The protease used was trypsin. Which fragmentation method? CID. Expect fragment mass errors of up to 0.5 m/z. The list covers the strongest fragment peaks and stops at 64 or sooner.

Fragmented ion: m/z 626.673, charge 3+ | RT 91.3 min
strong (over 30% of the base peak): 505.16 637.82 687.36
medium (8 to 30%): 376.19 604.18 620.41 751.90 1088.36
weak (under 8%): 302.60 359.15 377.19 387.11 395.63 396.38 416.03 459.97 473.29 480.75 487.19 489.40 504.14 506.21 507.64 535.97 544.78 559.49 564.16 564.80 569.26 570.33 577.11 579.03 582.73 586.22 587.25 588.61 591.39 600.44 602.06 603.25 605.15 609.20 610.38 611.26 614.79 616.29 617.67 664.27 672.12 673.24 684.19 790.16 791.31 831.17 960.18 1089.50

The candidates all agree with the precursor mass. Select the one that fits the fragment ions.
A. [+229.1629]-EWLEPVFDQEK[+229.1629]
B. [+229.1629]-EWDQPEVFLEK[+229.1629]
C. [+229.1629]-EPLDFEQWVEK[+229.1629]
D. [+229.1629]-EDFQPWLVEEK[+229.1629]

C, peptide [+229.1629]-EPLDFEQWVEK[+229.1629]. b and y ions with a match: 4 for A, 3 for B, 13 for C and 3 for D.

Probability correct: 99%
Explained peaks: 376.19 (y1); 377.19 (y1 13C); 395.63 (y4++); 459.97 (y5++); 480.75 (b6++); 487.19 (y2-H2O); 505.16 (y2); 506.21 (y2 13C); 544.78 (b7++); 588.61 (y7-H2O++); 604.18 (y3); 605.15 (y3 13C); 620.41 (p-H2O+++); 637.82 (b8++); 687.36 (b9++); 751.90 (b10++); 790.16 (y4); 791.31 (y4 13C); 960.18 (b6); 1088.36 (b7); 1089.50 (b7 13C)